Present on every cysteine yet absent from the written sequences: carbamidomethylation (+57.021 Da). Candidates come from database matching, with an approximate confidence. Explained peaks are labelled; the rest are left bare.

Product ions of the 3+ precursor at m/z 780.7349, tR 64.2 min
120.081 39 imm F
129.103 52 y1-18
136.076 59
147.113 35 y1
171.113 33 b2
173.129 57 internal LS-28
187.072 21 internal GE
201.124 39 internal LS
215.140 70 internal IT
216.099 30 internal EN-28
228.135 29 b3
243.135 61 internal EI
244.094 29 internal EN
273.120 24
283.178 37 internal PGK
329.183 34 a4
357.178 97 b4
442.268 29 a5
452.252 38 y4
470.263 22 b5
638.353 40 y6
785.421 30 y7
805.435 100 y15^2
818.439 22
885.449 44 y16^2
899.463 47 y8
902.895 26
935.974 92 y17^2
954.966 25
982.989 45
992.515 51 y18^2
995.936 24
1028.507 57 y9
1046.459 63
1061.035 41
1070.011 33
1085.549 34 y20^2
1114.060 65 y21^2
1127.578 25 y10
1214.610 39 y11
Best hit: LGGEITCPGKLSVENFSVSAFK
Probability: 99%
Runners-up: none in contention
PTMs: only the fixed ones
Chemical formula: C104H166N26O33S
Calculated mass: 2339.1831 Da
Bond coverage: 15 of 21
Observed mass: 2339.183 Da

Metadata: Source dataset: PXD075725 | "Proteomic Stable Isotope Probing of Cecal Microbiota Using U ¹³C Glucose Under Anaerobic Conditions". Recorded for this sample: organism: mouse cecal microbiota; treatment: 100% U-13C glucose labelling; medium: deoxygenated M9 medium with 0.3 g/L sodium thioglycolate; setting: anaerobic incubation. Proteins were subjected to digestion with trypsin. MS2 spectra: HCD, acquired on Orbitrap Fusion Lumos.